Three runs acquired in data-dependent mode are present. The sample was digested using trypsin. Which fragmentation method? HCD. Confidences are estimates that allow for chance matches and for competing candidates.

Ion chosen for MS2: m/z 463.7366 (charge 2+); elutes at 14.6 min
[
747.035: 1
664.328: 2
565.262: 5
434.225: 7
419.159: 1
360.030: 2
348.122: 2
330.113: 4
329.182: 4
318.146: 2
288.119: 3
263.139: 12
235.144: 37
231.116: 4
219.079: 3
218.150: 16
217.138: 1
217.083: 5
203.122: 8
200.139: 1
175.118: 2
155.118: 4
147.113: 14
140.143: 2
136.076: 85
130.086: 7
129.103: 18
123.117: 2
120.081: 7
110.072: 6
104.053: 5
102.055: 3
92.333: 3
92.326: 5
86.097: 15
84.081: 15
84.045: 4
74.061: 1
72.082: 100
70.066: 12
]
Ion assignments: 72.082 -> V immonium; 136.076 -> Y immonium; 235.144 -> a2; 129.103 -> y1-H2O; 218.150 -> y2; 84.081 -> K-NH3 immonium; 147.113 -> y1; 263.139 -> b2; 203.122 -> VM-CO internal; 130.086 -> y1-NH3; 434.225 -> y4; 217.083 -> SE internal; 104.053 -> M immonium; 565.262 -> y5; 231.116 -> VM internal; 330.113 -> MSE-H2O internal; 84.045 -> E-H2O immonium; 329.182 -> y3-H2O; 102.055 -> E immonium; 219.079 -> MS internal; 288.119 -> SEA internal; 664.328 -> y6; 348.122 -> MSE internal; 318.146 -> VMS internal; 419.159 -> MSEA internal; 200.139 -> y2-H2O
Putative peptide: VYVMSEAK
Certainty: almost certain, 99%
Modifications: none; Mass error: +0.8 ppm; Backbone bonds with an ion: 5 of 7; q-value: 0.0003; Neutral mass: 925.459 Da; Residues whose order the peaks leave open: V1-Y2, S5-E6